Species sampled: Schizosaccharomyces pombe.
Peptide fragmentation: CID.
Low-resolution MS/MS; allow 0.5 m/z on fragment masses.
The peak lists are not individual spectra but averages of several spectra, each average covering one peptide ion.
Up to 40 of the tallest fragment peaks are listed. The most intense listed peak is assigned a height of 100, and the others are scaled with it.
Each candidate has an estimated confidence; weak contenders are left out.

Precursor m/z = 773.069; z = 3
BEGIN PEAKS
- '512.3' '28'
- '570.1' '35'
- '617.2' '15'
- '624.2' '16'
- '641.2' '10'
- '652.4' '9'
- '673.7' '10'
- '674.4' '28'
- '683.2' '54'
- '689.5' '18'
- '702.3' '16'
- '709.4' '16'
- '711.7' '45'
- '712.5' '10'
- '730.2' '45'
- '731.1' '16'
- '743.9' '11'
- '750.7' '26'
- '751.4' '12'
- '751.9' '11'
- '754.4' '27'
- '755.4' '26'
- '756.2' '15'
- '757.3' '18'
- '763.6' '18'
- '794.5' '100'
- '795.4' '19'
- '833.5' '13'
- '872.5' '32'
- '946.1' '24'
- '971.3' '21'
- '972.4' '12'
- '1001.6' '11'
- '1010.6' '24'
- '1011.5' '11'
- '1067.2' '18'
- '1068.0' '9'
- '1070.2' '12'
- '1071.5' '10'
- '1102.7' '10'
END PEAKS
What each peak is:
  652.4 y6
  751.4 y7
  971.3 y9
  689.5 y13(2+)
  794.5 y15(2+)
  872.5 y17(2+)
  946.1 y18(2+)
  1010.6 y19(2+)
  1067.2 y20(2+)
  711.7 y20(3+)
  1102.7 y21(2+)
  730.2 b7
  624.2 b12(2+)
  833.5 b16(2+)
  702.3 b14(2+) or a7
  731.1 b7 iso1
  972.4 y9 iso1
Candidate peptides:
#1 LAIEM[+15.9949]GVPIHGIVGYVSTAMDK	99%
Calculated monoisotopic mass: 2316.1858 Da; Matched intensity: 50%; Bonds covered: 11 of 21; Residues whose order the peaks leave open: G6-V7, P8-I9, H10-I12, G14-Y15, S17-K22